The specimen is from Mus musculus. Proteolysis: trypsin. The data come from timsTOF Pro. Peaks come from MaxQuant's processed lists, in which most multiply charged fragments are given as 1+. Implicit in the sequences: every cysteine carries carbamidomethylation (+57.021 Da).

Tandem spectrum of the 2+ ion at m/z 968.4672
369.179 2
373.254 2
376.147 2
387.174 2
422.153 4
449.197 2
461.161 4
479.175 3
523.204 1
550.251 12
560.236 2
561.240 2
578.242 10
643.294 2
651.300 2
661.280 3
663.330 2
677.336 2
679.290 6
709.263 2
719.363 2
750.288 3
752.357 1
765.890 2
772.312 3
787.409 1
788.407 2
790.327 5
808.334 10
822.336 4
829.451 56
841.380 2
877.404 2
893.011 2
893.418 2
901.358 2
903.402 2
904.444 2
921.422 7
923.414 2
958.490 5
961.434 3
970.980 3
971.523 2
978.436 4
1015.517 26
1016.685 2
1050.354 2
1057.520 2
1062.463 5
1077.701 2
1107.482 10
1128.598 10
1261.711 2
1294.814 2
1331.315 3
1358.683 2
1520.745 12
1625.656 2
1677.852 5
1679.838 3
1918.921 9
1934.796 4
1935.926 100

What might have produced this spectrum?
EEYGVTELGEPSNSAVVR [0.99]

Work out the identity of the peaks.
| m/z | ion |
|---|---|
| 373.254 | y3 |
| 422.153 | b3 |
| 461.161 | b4-H2O |
| 479.175 | b4 |
| 550.251 | a5 |
| 560.236 | b5-H2O |
| 578.242 | b5 |
| 651.300 | a6 |
| 661.280 | b6-H2O |
| 679.290 | b6 |
| 790.327 | b7-H2O |
| 808.334 | b7 |
| 829.451 | y8 |
| 893.418 | a8 |
| 903.402 | b8-H2O |
| 921.422 | b8 |
| 958.490 | y9 |
| 978.436 | b9 |
| 1015.517 | y10 |
| 1107.482 | b10 |
| 1128.598 | y11 |
| 1358.683 | y13 |
| 1677.852 | y16 |
| 1935.926 | precursor |

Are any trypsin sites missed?
Zero missed sites.

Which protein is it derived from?
Interferon-induced transmembrane protein 2 (Ifitm2, Q99J93), residues 24 to 41 (other genes whose proteins hold it: 1).